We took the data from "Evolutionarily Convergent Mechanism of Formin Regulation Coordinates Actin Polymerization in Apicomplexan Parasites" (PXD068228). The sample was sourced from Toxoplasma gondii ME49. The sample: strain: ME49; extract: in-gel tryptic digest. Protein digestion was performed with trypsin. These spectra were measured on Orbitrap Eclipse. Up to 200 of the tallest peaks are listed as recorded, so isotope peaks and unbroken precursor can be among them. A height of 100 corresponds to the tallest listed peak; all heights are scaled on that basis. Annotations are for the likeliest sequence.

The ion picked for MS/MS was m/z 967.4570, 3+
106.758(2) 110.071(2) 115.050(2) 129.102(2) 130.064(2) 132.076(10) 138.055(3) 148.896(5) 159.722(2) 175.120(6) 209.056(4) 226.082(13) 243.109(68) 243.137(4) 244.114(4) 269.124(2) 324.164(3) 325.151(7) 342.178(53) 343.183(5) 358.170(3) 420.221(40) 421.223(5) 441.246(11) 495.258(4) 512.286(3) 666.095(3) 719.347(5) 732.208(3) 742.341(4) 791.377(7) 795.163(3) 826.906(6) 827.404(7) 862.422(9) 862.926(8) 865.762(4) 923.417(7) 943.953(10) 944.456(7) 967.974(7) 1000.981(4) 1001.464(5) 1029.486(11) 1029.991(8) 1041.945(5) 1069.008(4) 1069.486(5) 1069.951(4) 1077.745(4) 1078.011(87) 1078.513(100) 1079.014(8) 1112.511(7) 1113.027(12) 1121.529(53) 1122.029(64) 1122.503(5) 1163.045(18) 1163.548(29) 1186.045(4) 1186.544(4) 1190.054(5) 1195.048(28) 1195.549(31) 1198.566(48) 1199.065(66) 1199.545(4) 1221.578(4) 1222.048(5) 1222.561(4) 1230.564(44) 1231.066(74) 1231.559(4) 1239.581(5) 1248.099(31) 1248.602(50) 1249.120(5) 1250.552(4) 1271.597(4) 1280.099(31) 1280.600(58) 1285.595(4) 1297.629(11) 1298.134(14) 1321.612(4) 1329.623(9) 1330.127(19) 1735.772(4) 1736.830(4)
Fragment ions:
- y1, 175.120
- y4, 420.221
- y9, 923.417
- y17^2, 826.906
- y18^2, 862.422
- y19^2, 943.953
- y20^2, 1000.981
- y21^2, 1029.486
- y22^2, 1078.011
- y23^2, 1121.529
- y24^2, 1195.048
- y25^2, 1230.564
- y26^2, 1280.099
- y27^2, 1329.623
- b2, 243.109
- b3, 342.178
- b4, 441.246
- b5, 512.286
- y13-NH3, 1321.612
- y22-H2O^2, 1069.008
- y24-CH4SO^2, 1163.045
- y24-H2O^2, 1186.045
- y25-CH4SO^2, 1198.566
- y25-NH3^2, 1222.048
- y26-CH4SO^2, 1248.099
- y26-NH3^2, 1271.597
- y27-CH4SO^2, 1297.629
- b2-NH3, 226.082
- b3-H2O, 324.164
- b3-NH3, 325.151
- b5-NH3, 495.258
- int(PGN), 269.124
- b2 13C, 244.114
- b3 13C, 343.183
- y4 13C, 421.223
- y17^2 13C, 827.404
- y18^2 13C, 862.926
- y19^2 13C, 944.456
- y21^2 13C, 1029.991
- y22^2 13C, 1078.513
- y22^2 13C2, 1079.014
- y23^2 13C, 1122.029
- y24-CH4SO^2 13C, 1163.548
- y24-H2O^2 13C, 1186.544
- y24^2 13C, 1195.549
- y25-CH4SO^2 13C, 1199.065
- y25^2 13C, 1231.066
- y25^2 13C2, 1231.559
- y26-CH4SO^2 13C, 1248.602
- y26^2 13C, 1280.600
- y27-CH4SO^2 13C, 1298.134
- y27^2 13C, 1330.127
Sequences that fit:
1. NQVVAM(+15.99)SPGNYAASGVATSRPAGYDGSTR (firm)
Calculated mass: 2899.3519 Da
Mass error: -0.9 ppm
Share of listed intensity explained: 88%
Backbone bonds with an ion: 14 of 28
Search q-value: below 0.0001
From protein: Uncharacterized protein (TGME49_244460, S8GPR1)
Location: 608-636
Organism: Toxoplasma gondii
Precursor neutral mass: 2899.349 Da